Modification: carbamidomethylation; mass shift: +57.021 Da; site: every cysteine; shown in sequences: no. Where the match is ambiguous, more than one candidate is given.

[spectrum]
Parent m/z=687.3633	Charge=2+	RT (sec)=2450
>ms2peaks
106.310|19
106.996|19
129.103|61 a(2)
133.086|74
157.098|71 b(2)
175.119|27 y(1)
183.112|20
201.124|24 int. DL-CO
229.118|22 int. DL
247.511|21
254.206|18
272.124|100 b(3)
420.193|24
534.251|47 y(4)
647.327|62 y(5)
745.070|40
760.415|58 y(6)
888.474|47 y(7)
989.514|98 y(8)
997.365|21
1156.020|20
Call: GVDLTQLLNNMR
Confidence: high
Calculated monoisotopic mass: 1372.7133 Da
Error: -0.9 ppm
Matched intensity: 69%
Specificity: one end was not made by the enzyme
Order not fixed by the main ion series: G1-V2, N9-M11

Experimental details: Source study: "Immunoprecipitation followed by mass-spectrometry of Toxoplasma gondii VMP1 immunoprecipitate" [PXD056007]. Material from Toxoplasma gondii RH was analysed. Recorded for this sample: strain: RH TIR1; material: tachyzoites grown in human foreskin fibroblasts; genotype: parental (RHTIR1); treatment: no auxin (IAA); time: 48 h post-infection; extract: anti-HA immunoprecipitate. The protease used was trypsin. The instrument was Q Exactive HF, and the fragmentation method was HCD.